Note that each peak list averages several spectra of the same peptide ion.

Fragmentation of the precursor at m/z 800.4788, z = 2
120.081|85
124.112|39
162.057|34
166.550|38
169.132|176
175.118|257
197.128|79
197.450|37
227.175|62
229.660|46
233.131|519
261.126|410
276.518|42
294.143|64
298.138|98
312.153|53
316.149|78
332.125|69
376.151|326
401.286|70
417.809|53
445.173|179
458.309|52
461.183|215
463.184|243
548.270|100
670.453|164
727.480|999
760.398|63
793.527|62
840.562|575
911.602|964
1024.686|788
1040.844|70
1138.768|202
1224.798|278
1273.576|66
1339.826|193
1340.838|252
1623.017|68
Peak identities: 175.118 y1, 401.286 y3, 670.453 y6, 727.480 y7, 840.562 y8, 911.602 y9, 1024.686 y10, 1224.798 y12, 1339.826 y13, 261.126 b2, 376.151 b3, 463.184 b4, 197.128 b2-CH4SO, 312.153 b3-CH4SO, 445.173 b4-H2O, 233.131 a2, 227.175 internal-LL, 298.138 internal-LDS-H2O, 316.149 internal-LDS, 1340.838 y13 iso1
Candidate: M[+15.9949]LDSLLAIGGLVLLR [0.99]
Modifications: oxidation on M1
Formula: C72H130N18O20S
Calculated monoisotopic mass: 1598.9430 Da
Share of listed intensity explained: 81%
Order not fixed by the main ion series: M1-L2, G10-V12

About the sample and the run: The sample comes from Mus musculus. The experiment used HCD for fragmentation.